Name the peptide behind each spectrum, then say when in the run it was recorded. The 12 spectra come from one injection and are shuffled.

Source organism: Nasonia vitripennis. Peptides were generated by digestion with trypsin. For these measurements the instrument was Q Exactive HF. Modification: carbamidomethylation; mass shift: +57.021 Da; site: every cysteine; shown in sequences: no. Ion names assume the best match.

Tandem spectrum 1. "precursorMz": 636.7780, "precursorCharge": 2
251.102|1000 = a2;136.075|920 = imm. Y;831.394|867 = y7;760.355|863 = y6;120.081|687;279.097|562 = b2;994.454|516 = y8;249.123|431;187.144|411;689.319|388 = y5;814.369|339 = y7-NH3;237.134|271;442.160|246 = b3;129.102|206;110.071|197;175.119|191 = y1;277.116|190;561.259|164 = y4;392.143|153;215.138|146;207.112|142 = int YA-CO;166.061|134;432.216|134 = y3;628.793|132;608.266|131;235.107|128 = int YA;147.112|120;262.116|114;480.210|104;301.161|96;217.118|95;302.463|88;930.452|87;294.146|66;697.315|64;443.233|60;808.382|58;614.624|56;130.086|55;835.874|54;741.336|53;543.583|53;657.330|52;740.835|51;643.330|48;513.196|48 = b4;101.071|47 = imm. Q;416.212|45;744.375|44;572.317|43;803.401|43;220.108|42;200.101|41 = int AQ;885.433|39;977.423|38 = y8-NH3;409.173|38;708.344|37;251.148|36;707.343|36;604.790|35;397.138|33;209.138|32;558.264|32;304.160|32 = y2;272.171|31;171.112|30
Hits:
1. DYYAAQEQER [near certain]
Probable co-eluting peptide: FEDATVQADM(+15.99)K/2 at m/z 635.78, with y1 at 147.112, b2 at 277.116, y2 at 294.146, b3 at 392.143, y3 at 409.173, y4 at 480.210, y5 at 608.266, y7 at 808.382
Elution time: 25.5 minutes

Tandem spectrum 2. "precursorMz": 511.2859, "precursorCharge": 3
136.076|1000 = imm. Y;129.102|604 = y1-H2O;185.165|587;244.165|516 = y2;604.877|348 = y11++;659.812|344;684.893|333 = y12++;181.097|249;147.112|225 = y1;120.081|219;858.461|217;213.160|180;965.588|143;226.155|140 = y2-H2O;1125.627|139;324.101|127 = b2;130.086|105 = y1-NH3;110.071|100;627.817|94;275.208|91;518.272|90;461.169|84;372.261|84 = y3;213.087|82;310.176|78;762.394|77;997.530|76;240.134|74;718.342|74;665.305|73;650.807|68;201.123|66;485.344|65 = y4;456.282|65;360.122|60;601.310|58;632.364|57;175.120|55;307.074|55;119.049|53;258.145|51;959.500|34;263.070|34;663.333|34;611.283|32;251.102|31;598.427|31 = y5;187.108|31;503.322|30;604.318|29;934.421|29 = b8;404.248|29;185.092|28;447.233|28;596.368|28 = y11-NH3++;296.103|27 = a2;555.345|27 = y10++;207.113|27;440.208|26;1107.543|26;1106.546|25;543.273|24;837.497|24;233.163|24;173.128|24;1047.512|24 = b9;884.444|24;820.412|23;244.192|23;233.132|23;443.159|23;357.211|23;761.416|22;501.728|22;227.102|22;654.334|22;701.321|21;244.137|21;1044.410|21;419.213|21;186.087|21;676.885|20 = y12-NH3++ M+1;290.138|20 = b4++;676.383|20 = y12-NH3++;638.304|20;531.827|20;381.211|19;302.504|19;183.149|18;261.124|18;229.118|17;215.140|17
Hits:
1. YCVRPNSGLIKPK [near certain]
Probable co-eluting peptide: KEVVM(+15.99)DFM(+15.99)AHYK/3 at m/z 510.57, with b2 at 258.145, y2 at 310.176, b3 at 357.211, y3 at 447.233, b4 at 456.282, y4 at 518.272, y5 at 665.305, b6 at 718.342
Elution time: 26.4 minutes

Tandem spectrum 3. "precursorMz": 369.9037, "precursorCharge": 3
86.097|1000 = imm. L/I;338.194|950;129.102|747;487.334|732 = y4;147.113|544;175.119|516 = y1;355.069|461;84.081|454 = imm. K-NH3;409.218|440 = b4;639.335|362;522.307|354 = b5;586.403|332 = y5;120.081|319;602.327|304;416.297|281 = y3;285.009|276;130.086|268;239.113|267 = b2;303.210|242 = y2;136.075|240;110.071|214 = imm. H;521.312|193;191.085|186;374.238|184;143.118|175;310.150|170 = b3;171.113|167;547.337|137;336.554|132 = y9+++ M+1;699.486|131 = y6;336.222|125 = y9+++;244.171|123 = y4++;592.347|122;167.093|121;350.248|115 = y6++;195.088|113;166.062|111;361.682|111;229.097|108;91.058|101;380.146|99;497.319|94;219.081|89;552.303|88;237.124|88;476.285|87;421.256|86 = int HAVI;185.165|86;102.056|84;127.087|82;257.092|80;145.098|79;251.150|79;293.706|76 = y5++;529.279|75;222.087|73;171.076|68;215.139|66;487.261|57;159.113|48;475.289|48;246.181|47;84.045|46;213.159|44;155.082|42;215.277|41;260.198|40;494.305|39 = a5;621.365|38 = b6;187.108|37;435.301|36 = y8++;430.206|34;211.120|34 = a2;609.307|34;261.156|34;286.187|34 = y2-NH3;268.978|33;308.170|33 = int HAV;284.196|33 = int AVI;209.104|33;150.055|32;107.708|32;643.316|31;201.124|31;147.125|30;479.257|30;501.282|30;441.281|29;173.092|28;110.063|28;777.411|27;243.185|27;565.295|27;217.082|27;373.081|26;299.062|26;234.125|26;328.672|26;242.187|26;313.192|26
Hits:
1. THAVIVALKR [near certain]
Elution time: 22.2 minutes

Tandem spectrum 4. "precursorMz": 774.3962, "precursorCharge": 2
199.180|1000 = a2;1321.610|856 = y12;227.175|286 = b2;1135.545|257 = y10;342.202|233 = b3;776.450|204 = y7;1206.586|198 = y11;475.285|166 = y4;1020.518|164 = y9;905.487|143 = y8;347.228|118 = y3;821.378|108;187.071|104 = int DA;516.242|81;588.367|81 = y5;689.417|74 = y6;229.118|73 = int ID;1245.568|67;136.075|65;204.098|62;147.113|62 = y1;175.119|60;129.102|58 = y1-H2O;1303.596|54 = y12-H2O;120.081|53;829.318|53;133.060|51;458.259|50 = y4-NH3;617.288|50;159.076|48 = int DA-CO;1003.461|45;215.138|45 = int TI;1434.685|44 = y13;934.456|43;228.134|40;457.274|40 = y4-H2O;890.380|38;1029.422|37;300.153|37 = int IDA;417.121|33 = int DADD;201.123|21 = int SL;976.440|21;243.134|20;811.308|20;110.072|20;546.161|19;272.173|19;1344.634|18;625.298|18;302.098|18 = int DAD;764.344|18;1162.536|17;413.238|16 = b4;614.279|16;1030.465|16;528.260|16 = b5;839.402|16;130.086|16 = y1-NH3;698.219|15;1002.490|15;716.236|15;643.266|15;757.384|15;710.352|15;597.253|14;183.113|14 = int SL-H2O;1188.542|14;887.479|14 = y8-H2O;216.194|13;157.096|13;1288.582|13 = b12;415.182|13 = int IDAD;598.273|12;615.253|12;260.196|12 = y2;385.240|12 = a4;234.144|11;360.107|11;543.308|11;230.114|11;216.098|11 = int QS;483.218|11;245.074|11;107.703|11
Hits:
1. IIDADDESTIQSLK [near certain]
Elution time: 53.0 minutes

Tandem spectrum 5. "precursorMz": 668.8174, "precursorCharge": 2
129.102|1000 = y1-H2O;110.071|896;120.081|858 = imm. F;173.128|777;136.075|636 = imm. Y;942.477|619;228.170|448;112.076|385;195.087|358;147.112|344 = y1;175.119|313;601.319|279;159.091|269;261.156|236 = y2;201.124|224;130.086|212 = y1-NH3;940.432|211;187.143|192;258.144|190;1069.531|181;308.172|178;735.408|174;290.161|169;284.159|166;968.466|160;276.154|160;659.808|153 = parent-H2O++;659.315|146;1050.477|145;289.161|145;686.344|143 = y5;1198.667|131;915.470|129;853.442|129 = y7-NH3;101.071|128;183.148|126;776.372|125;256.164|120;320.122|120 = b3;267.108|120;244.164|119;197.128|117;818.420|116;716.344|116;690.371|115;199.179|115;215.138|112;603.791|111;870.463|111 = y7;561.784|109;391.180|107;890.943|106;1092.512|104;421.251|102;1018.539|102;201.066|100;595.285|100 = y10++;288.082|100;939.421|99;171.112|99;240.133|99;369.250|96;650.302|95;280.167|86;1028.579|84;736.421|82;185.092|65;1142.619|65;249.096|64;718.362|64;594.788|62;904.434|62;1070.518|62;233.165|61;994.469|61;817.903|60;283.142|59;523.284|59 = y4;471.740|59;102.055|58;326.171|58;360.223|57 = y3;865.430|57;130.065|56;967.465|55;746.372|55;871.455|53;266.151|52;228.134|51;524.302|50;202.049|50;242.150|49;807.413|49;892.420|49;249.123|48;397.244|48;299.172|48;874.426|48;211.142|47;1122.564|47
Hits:
1. FGDM(+15.99)ALYYVNK [near certain]
Elution time: 57.8 minutes

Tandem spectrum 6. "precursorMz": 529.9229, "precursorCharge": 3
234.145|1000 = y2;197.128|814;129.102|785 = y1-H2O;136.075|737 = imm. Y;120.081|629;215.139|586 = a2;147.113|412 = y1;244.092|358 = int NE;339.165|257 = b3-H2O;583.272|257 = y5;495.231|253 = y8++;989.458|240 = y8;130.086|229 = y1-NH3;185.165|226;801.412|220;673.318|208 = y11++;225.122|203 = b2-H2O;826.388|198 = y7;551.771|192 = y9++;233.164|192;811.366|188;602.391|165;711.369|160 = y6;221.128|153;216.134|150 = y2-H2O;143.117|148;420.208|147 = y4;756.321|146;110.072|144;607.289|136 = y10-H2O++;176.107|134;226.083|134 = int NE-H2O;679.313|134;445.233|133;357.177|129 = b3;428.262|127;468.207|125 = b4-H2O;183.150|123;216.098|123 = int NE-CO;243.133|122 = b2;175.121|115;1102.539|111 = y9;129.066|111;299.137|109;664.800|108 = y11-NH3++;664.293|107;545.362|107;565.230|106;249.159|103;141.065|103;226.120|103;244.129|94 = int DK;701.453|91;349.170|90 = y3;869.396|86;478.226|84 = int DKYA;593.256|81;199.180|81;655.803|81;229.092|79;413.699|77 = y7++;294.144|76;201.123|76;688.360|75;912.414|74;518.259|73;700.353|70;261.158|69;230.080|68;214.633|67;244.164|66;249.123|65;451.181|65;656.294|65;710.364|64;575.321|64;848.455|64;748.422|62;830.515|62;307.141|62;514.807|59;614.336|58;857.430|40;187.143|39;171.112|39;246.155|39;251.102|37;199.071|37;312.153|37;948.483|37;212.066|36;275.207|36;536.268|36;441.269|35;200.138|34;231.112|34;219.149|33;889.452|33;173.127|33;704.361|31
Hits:
1. ELNELYDKYADSK [near certain]
Probable co-eluting peptide: FTFVEECK/2 at m/z 530.24, with b2 at 249.123, y2 at 307.141, y4 at 565.230, y5 at 664.293, y6 at 811.366, y7 at 912.414
Elution time: 46.4 minutes

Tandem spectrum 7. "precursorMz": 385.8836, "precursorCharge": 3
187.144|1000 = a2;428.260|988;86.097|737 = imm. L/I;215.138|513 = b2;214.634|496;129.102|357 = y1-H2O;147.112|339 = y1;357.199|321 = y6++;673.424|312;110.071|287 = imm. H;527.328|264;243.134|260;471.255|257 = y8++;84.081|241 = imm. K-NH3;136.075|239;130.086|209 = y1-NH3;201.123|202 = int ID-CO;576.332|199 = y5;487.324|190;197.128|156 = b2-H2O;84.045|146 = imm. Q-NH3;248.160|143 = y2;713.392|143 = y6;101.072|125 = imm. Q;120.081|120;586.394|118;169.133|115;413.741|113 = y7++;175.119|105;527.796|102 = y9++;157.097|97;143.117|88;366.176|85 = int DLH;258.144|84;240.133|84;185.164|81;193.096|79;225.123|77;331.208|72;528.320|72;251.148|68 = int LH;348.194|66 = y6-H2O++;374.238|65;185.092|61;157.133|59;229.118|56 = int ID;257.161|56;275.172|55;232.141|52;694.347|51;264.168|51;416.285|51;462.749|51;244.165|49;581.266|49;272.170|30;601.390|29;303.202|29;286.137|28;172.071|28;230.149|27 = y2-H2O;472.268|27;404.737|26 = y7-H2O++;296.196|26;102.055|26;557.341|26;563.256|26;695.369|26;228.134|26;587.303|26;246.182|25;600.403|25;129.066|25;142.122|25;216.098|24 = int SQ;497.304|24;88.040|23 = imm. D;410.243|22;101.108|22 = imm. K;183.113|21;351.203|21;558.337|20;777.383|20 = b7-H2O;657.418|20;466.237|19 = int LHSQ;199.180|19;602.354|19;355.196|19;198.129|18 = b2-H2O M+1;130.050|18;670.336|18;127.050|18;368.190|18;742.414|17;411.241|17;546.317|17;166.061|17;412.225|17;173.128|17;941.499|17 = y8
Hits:
1. TIDLHSQITK [near certain]
Elution time: 31.0 minutes

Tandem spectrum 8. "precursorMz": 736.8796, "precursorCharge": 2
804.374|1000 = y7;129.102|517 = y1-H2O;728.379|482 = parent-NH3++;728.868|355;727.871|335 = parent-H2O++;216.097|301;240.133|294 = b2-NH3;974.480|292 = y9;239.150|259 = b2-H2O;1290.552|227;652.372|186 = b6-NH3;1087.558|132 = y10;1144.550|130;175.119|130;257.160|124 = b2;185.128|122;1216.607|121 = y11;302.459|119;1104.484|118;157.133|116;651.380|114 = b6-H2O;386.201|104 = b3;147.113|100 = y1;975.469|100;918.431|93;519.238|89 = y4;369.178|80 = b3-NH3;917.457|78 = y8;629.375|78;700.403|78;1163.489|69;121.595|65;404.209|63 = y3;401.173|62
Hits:
1. QKELGLPTSDEQK [very likely]
Elution time: 26.9 minutes

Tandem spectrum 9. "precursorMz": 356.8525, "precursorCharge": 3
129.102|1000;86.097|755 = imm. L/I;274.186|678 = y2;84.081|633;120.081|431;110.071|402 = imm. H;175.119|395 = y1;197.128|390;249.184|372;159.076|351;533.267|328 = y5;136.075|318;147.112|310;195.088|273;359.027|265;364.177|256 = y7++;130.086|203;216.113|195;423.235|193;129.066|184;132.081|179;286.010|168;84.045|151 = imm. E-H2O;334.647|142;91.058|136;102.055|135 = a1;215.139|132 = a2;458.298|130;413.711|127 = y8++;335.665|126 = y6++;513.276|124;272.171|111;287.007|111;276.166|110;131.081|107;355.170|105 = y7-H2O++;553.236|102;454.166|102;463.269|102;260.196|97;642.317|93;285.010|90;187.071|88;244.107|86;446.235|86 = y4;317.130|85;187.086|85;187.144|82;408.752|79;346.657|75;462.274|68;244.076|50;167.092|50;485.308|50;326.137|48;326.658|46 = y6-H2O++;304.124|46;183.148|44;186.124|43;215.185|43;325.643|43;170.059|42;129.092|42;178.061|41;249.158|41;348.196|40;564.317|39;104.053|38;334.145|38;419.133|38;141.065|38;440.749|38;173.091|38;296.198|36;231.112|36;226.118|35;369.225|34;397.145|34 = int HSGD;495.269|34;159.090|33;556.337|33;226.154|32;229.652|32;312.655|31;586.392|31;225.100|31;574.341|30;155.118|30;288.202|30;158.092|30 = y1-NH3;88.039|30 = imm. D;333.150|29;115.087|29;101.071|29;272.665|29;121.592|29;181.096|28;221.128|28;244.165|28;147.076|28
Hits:
1. ELVGHSGDVR [near certain]
Elution time: 15.4 minutes

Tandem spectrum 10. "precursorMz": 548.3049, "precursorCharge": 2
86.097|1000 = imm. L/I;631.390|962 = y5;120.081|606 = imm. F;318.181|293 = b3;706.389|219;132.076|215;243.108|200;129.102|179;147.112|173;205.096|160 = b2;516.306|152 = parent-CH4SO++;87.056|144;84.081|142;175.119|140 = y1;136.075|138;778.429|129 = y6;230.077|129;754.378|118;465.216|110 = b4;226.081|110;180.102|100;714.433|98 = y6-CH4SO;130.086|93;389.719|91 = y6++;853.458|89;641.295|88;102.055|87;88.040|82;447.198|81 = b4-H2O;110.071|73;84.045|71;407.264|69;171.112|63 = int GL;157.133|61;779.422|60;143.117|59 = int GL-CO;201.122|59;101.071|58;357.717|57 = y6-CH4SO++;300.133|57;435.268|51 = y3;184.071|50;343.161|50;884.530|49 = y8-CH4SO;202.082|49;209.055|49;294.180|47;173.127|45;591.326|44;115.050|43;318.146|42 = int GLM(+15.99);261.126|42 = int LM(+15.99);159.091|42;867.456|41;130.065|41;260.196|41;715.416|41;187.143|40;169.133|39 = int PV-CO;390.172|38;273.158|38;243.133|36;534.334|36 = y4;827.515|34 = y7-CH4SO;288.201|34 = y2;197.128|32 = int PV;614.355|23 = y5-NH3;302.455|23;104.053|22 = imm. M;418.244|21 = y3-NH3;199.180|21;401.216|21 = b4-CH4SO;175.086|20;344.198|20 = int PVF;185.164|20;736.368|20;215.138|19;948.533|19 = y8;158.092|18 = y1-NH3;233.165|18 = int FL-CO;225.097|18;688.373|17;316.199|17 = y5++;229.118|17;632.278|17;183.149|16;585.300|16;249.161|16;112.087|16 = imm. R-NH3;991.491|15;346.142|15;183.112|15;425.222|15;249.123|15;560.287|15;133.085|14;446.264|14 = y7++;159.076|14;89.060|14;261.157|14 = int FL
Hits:
1. FGLM(+15.99)PVFLR [near certain]
Elution time: 78.6 minutes

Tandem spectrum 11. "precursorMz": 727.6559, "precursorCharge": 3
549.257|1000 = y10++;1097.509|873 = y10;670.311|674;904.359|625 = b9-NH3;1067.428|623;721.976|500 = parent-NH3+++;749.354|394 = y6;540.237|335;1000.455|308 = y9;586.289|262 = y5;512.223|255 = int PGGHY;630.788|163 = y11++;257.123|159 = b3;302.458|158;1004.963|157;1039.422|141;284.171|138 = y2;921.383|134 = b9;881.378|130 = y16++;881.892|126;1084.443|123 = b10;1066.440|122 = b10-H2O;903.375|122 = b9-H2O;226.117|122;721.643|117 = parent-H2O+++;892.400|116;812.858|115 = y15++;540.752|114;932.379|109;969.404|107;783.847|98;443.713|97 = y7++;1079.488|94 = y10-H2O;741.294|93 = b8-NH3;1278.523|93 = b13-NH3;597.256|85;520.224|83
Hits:
1. QGAYHGSGYYPGGHYSQSHK [near certain]
Elution time: 17.3 minutes

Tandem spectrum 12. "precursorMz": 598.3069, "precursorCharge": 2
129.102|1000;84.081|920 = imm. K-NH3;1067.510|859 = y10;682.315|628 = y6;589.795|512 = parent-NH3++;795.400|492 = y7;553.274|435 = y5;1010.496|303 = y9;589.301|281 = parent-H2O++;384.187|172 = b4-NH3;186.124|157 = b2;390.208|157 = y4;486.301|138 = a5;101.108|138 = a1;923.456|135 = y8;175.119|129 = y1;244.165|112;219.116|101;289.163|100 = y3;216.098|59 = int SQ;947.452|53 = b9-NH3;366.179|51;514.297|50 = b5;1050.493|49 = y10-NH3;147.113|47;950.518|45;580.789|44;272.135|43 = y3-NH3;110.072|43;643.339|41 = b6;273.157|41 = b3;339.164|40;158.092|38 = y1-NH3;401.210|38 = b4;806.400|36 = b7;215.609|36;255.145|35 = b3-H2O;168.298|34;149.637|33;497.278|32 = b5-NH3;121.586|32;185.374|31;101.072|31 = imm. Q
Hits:
1. KGSQIEYTGGR [near certain]
Elution time: 15.1 minutes